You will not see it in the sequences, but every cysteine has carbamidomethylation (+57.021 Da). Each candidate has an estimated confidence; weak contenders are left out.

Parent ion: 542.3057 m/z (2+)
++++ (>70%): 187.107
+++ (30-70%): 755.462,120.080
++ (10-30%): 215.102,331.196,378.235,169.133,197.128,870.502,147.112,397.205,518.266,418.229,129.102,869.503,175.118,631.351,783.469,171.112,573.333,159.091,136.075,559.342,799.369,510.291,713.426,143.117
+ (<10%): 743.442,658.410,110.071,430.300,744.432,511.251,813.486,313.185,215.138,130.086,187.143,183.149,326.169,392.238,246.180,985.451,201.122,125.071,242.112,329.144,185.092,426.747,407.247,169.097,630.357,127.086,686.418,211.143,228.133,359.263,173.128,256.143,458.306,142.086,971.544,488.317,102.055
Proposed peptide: DVNPVEAIVK
Reliability: confident, 99%
PTMs: none
Molecular formula: C48H82N12O16
Explained intensity: 43%
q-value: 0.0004
Protein match: Uncharacterized protein LOC116289900 (LOC116289900, A0A6P8HAR1)
Specificity: one end was not made by the enzyme
Residues the ladder does not order: D1-V2
Interpreted peaks: 147.112 -> y1 | 246.180 -> y2 | 359.263 -> y3 | 430.300 -> y4 | 559.342 -> y5 | 658.410 -> y6 | 755.462 -> y7 | 378.235 -> y7^2 | 869.503 -> y8 | 215.102 -> b2 | 329.144 -> b3 | 129.102 -> y1-H2O | 130.086 -> y1-NH3 | 426.747 -> y8-NH3^2 | 187.107 -> a2 | 326.169 -> internal PVE | 397.205 -> internal PVEA | 510.291 -> internal PVEAI | 102.055 -> immonium E

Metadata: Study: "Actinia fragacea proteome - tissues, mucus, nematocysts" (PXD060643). Sample organism: Actinia fragacea. Proteins were digested with trypsin. Instrument = Q Exactive HF.